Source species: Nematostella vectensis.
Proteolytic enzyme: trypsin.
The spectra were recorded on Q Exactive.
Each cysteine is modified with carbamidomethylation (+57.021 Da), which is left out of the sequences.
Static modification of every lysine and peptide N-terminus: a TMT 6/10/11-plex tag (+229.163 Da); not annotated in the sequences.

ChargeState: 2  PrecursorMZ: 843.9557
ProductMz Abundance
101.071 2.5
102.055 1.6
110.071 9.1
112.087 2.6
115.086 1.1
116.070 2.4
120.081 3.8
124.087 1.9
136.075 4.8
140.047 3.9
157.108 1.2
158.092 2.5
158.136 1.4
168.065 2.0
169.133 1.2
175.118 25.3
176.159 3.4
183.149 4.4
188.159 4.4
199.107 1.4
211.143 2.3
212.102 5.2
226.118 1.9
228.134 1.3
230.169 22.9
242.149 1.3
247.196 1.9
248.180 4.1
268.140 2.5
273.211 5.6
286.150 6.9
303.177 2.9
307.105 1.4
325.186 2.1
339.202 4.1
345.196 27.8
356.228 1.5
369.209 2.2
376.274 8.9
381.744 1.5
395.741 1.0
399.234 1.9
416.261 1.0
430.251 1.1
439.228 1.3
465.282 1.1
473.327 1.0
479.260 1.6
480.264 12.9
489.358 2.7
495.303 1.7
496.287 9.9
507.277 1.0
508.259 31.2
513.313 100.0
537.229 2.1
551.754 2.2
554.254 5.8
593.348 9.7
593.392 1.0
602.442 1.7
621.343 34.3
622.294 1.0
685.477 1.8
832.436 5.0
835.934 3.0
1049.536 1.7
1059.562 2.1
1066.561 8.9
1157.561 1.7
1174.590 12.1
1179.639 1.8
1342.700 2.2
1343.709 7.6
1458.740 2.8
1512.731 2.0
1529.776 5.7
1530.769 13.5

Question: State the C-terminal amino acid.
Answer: Arginine, R.

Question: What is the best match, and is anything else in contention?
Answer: DYLPNLNDPLQR
Confidence in the match: 99%

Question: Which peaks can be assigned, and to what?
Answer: {"101.071": "Imm-Q", "112.087": "Imm-R-NH3", "136.075": "Imm-Y", "157.108": "y1-H2O", "158.092": "y1-NH3", "175.118": "y1", "183.149": "LP-CO internal", "211.143": "LP internal", "212.102": "PN internal", "228.134": "NL internal", "230.169": "tag ion", "242.149": "LQ internal", "286.150": "y2-NH3", "303.177": "y2", "325.186": "LPN internal", "339.202": "PLQ internal", "345.196": "b1", "399.234": "y3-NH3", "416.261": "y3", "439.228": "PNLN internal", "480.264": "a2", "495.303": "y4-H2O", "496.287": "y4-NH3", "508.259": "b2", "513.313": "y4", "554.254": "PNLND internal", "593.348": "a3", "621.343": "b3", "832.436": "b5", "1049.536": "y9-NH3", "1059.562": "b7", "1066.561": "y9", "1157.561": "b8-NH3", "1174.590": "b8", "1179.639": "y10", "1342.700": "y11"}

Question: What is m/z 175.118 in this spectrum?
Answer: Assignment for m/z 175.118: y1, i.e. the last residue (R), charge 1+.

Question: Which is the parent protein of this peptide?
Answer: Tubulin--tyrosine ligase-like protein 12 SET-like domain-containing protein (NEMVEDRAFT_v1g78861, A7RF17), residues 199 to 210.